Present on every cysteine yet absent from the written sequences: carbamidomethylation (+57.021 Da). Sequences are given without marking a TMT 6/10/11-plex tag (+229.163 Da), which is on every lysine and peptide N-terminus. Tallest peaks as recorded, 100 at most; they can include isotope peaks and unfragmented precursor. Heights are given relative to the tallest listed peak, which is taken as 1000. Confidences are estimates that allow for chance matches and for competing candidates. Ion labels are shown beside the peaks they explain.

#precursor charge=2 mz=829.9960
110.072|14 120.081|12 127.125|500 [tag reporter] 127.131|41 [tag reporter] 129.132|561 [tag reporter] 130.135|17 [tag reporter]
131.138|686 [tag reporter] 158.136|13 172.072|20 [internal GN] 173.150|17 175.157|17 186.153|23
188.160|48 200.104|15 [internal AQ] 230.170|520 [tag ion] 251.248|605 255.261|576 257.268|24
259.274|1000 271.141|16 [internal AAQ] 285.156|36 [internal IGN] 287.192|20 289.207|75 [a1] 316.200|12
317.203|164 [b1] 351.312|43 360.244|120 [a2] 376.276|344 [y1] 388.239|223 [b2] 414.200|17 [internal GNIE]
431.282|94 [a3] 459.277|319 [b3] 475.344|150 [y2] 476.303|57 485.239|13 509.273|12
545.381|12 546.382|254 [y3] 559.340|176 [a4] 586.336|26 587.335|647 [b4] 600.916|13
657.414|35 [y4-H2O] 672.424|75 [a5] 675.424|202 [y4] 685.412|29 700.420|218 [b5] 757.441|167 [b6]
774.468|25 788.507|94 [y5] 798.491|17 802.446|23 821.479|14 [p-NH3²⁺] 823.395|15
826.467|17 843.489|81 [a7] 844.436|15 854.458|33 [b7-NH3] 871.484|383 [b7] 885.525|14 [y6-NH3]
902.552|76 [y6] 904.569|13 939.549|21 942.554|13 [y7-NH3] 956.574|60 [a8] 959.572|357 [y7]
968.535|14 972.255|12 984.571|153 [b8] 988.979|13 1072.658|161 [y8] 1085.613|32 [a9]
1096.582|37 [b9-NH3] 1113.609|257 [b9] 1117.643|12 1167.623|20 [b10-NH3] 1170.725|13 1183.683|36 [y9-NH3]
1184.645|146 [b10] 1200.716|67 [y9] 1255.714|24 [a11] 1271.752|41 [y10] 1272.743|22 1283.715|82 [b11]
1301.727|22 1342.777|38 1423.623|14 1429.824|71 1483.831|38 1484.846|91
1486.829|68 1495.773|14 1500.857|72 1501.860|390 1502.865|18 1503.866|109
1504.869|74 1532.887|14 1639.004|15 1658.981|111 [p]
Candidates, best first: {"SAAQIGNIEAVK": "99%"}
Modifications: only the fixed ones
Formula: C67[13C]8H129N17[15N]2O22
Monoisotopic mass: 1657.9769 Da
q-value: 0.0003
Source protein: phenylalanine 4-monooxygenase (MGAL_10B034355, A0A8B6G0G5)
Residues: 9-20

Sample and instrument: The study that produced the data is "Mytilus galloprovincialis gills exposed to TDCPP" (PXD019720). The sample is from Mytilus galloprovincialis. Recorded for this sample: run type: fraction series; material: gills; mixed conditions: control, solvent control (acetone) and TDCPP 10 µg/L at 7 and 28 days; extract: high pH reversed-phase peptide fraction; fraction: fraction 5. The proteins were cleaved with trypsin. The instrument in this experiment was LTQ Orbitrap Elite.